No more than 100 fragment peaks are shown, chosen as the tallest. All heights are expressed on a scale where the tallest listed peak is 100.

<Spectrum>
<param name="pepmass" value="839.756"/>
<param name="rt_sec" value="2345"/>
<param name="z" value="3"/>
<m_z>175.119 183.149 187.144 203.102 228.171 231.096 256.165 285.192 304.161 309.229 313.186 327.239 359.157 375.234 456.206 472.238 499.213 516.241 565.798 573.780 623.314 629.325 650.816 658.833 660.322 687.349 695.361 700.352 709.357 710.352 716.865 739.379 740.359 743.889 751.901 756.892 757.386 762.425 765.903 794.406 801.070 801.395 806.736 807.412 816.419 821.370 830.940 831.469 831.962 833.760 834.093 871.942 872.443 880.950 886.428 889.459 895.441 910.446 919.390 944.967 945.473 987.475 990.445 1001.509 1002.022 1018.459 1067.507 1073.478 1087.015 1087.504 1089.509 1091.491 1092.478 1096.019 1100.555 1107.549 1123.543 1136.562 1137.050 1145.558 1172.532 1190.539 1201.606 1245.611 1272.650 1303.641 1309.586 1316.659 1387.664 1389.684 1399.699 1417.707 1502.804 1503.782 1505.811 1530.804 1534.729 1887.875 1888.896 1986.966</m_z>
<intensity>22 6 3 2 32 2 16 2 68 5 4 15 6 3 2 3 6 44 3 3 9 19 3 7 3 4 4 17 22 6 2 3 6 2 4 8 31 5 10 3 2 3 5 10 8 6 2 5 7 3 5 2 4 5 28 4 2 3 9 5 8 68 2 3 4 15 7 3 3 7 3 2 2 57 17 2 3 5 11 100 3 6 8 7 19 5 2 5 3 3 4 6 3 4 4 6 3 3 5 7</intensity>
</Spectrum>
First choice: VKVGGQEREFDATITEQLPDER [high, 99%]
Modifications: none; Share of listed intensity explained: 79%; Bonds covered: 17 of 21; Protein: Coenzyme Q-binding protein COQ10 START domain-containing protein (FRAAL6787, Q0RAY0); Position in protein: 50-71
Marked peaks: 175.119 is y1, 304.161 is y2, 516.241 is y4, 629.325 is y5, 757.386 is y6, 886.428 is y7, 987.475 is y8, 1100.555 is y9, 1201.606 is y10, 1272.650 is y11, 1387.664 is y12, 1534.729 is y13, 910.446 is y15^2+, 1067.507 is y18^2+, 1096.019 is y19^2+, 1145.558 is y20^2+, 806.736 is y21^3+, 228.171 is b2, 327.239 is b3, 565.798 is b10^2+, 1245.611 is b11, 623.314 is b11^2+, 1316.659 is b12, 658.833 is b12^2+, 1417.707 is b13, 709.357 is b13^2+, 1530.804 is b14, 765.903 is b14^2+, 816.419 is b15^2+, 880.950 is b16^2+, 944.967 is b17^2+, 1001.509 is b18^2+, 1107.549 is b20^2+, 499.213 is y4-NH3, 739.379 is y6-H2O, 740.359 is y6-NH3, 1087.015 is y19-H2O^2+, 1087.504 is y19-NH3^2+, 1137.050 is y20-NH3^2+, 309.229 is b3-H2O, 1399.699 is b13-H2O, 700.352 is b13-H2O^2+, 756.892 is b14-H2O^2+, 807.412 is b15-H2O^2+, 871.942 is b16-H2O^2+, 1502.804 is a14, 833.760 is prec-H2O^3+, 834.093 is prec-NH3^3+, 203.102 is TE-CO internal, 231.096 is TE internal, 285.192 is KVG internal, 359.157 is TEQ internal, 472.238 is ITEQ internal, 945.473 is b17^2+ 13C

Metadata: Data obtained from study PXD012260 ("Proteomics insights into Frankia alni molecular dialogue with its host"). Sample species: Frankia alni ACN14a. Sample details: strain: ACN14a. The digestion used trypsin. The instrument used was Q Exactive.